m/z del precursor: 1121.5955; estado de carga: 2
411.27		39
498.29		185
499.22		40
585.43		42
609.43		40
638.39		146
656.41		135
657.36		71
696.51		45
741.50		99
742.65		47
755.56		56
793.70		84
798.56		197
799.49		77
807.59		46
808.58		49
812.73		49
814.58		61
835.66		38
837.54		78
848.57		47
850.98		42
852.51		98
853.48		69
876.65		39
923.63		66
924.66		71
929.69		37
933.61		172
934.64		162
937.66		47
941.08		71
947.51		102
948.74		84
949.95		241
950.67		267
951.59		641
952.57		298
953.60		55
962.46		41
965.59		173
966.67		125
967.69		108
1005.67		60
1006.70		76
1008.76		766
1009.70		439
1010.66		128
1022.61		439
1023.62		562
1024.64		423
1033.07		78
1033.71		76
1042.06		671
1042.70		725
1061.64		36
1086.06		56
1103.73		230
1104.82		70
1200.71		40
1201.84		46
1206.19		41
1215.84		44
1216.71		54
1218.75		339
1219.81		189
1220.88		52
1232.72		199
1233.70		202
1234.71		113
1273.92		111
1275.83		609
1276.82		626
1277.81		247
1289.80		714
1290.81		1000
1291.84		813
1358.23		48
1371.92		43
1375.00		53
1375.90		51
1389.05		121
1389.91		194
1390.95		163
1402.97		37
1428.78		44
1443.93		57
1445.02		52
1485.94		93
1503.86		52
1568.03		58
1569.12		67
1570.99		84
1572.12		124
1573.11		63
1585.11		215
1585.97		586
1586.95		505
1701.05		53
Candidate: ASPSPTDPVVPAVP(+15.99)IGPPPAGFR - long shot, 10% / ASPSPTDPVVPAVPIGP(+15.99)PPAGFR - long shot, 10% / ASPSPTDPVVPAVPIGPP(+15.99)PAGFR - long shot, 10% / ASPSPTDPVVPAVPIGPPP(+15.99)AGFR - long shot, 5%
Too few site-determining ions to place the modification firmly.
Fragment matches for the first candidate: {"638.39": "b7-H2O", "656.41": "b7", "657.36": "b7 13C", "741.50": "y7", "742.65": "y7 13C", "798.56": "y8", "799.49": "y8 13C", "852.51": "b9", "853.48": "b9 13C", "923.63": "a10", "933.61": "b10-H2O", "950.67": "y19²⁺", "951.59": "b10", "952.57": "b10 13C", "1006.70": "y10-H2O", "1042.70": "y21²⁺", "1200.71": "b13-H2O", "1218.75": "b13", "1219.81": "b13 13C", "1291.84": "y13", "1586.95": "y16"}

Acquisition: The sample was prepared from Homo sapiens. The study maps proteins bound to the long non-coding RNA TUG1 in HEK293T cells by CRISPR-guided proximity biotinylation (CARPID) followed by quantitative mass spectrometry, under normal conditions and after camptothecin treatment. MALAT1-targeted CARPID serves as a specificity comparison. Sample details: strain: HEK293T; material: cells; treatment: bait: MALAT1-targeting guide RNA; method: CARPID proximity labelling, LC-MS/MS. Protease: trypsin. Expect fragment mass errors of up to 0.5 m/z.